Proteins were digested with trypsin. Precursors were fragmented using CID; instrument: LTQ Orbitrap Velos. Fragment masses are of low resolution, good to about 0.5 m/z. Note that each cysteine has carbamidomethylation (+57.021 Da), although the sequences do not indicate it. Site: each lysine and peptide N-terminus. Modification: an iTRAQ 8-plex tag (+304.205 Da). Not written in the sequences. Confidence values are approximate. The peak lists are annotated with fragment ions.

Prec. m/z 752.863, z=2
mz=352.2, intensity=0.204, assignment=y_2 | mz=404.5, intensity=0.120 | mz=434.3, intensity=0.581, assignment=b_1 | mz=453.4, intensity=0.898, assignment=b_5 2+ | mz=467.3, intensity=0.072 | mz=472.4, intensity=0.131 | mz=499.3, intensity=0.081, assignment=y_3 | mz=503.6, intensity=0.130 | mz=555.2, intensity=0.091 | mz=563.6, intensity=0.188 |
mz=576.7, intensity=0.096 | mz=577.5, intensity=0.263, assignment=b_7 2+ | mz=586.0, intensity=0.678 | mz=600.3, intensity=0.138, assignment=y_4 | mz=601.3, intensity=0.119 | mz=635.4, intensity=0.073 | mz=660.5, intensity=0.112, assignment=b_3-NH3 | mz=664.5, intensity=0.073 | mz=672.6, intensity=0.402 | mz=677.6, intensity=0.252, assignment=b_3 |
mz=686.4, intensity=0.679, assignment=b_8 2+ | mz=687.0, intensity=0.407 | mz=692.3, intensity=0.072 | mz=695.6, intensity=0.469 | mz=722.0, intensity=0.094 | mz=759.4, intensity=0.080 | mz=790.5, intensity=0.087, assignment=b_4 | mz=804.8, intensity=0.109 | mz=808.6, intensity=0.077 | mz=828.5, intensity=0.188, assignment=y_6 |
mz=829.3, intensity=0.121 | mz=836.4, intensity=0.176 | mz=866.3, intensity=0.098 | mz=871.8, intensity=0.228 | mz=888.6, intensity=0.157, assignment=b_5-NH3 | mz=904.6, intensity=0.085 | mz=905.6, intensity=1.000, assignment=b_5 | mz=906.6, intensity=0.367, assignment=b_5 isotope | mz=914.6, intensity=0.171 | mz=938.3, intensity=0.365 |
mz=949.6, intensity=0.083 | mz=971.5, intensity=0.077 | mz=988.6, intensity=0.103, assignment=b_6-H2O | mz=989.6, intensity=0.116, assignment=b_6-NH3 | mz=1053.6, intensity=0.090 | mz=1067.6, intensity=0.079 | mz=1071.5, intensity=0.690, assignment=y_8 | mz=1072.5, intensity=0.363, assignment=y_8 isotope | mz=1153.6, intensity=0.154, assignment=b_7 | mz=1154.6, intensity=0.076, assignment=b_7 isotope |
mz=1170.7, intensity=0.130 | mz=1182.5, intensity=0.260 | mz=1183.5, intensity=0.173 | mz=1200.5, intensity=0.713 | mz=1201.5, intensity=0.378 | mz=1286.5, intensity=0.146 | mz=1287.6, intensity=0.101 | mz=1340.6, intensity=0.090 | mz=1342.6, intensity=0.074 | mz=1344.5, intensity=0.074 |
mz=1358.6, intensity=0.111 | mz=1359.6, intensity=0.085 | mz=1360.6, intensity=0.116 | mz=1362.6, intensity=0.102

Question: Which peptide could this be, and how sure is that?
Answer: ESRLDTFW(+31.99)D, probability 0.90

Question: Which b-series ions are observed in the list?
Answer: b1, b3, b4, b5, b7 and b8.

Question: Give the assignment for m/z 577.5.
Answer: m/z 577.5 = b_7 2+; the first 7 residues (ESRLDTF), charge 2+.